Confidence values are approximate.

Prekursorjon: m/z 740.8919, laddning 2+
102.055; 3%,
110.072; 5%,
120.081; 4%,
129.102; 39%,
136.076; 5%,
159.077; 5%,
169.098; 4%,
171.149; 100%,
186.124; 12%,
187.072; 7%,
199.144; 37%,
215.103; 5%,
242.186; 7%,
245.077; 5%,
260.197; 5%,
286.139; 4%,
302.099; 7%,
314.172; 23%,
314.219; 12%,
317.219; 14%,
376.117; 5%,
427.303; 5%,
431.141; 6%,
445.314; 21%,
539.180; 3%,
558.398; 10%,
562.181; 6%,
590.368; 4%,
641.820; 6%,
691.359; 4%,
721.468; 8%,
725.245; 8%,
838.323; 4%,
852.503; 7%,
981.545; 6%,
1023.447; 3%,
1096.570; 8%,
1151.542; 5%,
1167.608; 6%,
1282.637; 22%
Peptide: VVDADEMYLKGKL
Posterior probability: 0.99
Competing matches: none in contention
Modified residues: none | Chemical formula: C66H109N15O21S | Theoretical neutral mass: 1479.7643 Da | Mass error: +3.3 ppm | Cleavages seen: 11 of 12 | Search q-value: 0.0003 | Observed mass: 1479.769 Da | Order not shown by the fragments: K12-L13
Assignments: 102.055 = Imm-E; 136.076 = Imm-Y; 159.077 = int. DA-CO; 171.149 = a(2); 186.124 = int. KG; 187.072 = int. DA; 199.144 = b(2); 215.103 = int. VD; 242.186 = y(2)-H2O; 245.077 = int. DE; 260.197 = y(2); 286.139 = int. VDA; 302.099 = int. DAD; 314.172 = b(3); 314.219 = int. KGK; 317.219 = y(3); 376.117 = int. DEM; 427.303 = y(4)-H2O; 431.141 = int. DADE; 445.314 = y(4); 539.180 = int. DEMY; 558.398 = y(5); 641.820 = y(11)^2; 691.359 = y(12)^2; 721.468 = y(6); 852.503 = y(7); 981.545 = y(8); 1096.570 = y(9); 1167.608 = y(10); 1282.637 = y(11)

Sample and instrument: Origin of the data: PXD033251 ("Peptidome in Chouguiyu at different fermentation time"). Species of origin: Siniperca chuatsi. Recorded for this sample: material: fermented fish (Chouguiyu); treatment: spontaneous fermentation; time: 8 days fermentation; extract: peptide extract (0.01 M HCl, ethanol deproteinised). The experiment did not involve protease digestion of the sample. Mass spectrometer: Q Exactive HF. Fragmentation method: HCD.